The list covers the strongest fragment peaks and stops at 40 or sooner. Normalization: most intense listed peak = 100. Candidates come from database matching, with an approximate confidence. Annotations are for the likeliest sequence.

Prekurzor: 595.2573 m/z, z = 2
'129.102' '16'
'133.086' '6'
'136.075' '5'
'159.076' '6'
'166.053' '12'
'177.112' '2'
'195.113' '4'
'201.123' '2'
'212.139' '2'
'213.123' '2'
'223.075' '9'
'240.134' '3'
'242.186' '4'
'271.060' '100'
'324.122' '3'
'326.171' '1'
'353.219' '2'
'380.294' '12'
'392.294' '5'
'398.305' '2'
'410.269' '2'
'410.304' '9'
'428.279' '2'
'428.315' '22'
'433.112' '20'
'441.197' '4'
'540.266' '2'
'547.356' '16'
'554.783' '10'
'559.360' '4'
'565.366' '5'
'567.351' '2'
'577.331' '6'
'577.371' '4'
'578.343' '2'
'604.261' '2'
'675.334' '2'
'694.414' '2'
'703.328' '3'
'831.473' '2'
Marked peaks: 166.053 -> y1 +M[Oxidation]; 223.075 -> y2 +G; 324.122 -> y3 +T; 604.261 -> b5; 703.328 -> b6 +V; 159.076 -> y2-CH4SO; 675.334 -> a6; 136.075 -> imm. Y
Peptide: YPIDDVYTGM[Oxidation] (prob. 90%)
Modifications: oxidation on M10 | Mass error: -0.7 ppm | Share of listed intensity explained: 13% | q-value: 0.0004 | Species: Homo sapiens | Residues the ladder does not order: Y1-D5

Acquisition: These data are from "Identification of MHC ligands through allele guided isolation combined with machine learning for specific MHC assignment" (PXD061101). The sample is from Homo sapiens. The sample: strain: LP-1; material: cell line MHC class I immunopeptides; extract: sequential acetonitrile elution (mix). Digestion enzyme: none used. MS2 spectra: HCD, acquired on Q Exactive.